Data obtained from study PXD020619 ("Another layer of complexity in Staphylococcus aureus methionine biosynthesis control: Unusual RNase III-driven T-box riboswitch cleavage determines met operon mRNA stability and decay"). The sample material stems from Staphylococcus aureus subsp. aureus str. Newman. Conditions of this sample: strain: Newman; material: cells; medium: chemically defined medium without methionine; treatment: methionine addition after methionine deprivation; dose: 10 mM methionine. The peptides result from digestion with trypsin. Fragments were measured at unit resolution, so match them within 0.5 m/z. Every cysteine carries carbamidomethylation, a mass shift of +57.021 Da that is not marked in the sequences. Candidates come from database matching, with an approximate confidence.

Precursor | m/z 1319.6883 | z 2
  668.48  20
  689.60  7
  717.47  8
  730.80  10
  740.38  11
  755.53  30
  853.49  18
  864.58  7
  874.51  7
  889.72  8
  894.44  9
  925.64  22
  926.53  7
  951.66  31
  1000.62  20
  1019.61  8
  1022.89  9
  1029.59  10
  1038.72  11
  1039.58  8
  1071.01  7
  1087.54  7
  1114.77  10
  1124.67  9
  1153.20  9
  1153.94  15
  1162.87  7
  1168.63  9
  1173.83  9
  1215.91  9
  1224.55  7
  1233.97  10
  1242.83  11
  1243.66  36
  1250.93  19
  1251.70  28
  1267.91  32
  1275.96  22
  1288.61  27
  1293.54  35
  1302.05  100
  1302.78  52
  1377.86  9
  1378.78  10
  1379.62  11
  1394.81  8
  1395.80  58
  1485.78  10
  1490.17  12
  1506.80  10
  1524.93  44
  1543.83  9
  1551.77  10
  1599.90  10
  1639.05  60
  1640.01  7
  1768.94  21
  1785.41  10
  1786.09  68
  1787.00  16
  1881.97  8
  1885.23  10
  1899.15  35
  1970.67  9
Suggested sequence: K[Label:13C(6)15N(2)]PTQNYIFNEQNNNGLSSLIIGR[Label:13C(6)15N(4)]
Assignment confidence: 99%
Could also be: -
Modifications: a heavy SILAC label on K1 and a heavy SILAC label on R23; Elemental formula: C102[13C]12H182N28[15N]6O37; Precursor mass error: -0.4 ppm; Matched intensity: 55%; Backbone bonds with an ion: 13 of 22; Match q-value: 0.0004; From protein: non-specific protein-tyrosine kinase (capB, A0A0H3K5M2); Taxon: Staphylococcus aureus
What each peak is: y6 668.48; y7 755.53; y9 925.64; y11 1153.94; y12 1267.91; y13 1395.80; y14 1524.93; y15 1639.05; y16 1786.09; y17 1899.15; y22²⁺ 1251.70; b6 740.38; b7 853.49; b8 1000.62; b9 1114.77; b10 1243.66; b12 1485.78; b13 1599.90; b18²⁺ 1029.59; y13-H2O 1377.86; y13-NH3 1378.78; y13-H2O²⁺ 689.60; y14-H2O 1506.80; y16-NH3 1768.94; y17-NH3 1881.97; y22-H2O²⁺ 1242.83; y9 iso1 926.53; y15 iso1 1640.01; y16 iso1 1787.00